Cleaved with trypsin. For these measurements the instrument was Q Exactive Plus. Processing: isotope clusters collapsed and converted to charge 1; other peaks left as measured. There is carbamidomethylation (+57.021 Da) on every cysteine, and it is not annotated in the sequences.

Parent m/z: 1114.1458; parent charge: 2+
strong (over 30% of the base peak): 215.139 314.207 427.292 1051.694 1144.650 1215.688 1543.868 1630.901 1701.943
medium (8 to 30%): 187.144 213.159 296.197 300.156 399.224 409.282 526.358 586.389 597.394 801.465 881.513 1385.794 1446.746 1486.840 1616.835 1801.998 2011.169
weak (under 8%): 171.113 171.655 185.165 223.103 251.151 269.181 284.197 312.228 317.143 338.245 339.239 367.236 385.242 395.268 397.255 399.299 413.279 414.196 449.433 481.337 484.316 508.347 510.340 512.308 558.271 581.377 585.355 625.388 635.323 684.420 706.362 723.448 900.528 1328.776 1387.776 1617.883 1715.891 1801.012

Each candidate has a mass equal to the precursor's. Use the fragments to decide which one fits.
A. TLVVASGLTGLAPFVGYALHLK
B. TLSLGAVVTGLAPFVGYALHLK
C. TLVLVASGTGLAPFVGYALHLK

(C)

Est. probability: 99%
Peak labels: 397.255: y3, 510.340: y4, 581.377: y5, 801.465: y7, 900.528: y8, 1144.650: y10, 1215.688: y11, 1328.776: y12, 1385.794: y13, 1486.840: y14, 1543.868: y15, 1630.901: y16, 1701.943: y17, 1801.012: y18, 215.139: b2, 314.207: b3, 427.292: b4, 526.358: b5, 597.394: b6, 296.197: b3-H2O, 409.282: b4-H2O, 508.347: b5-H2O, 723.448: b8-H2O, 881.513: b10-H2O, 187.144: a2, 399.299: a4, 171.113: internal VA, 185.165: internal LV-CO, 213.159: internal LV, 251.151: internal LH, 284.197: internal LVA, 312.228: internal VLV, 317.143: internal ASGT, 635.323: internal PFVGYA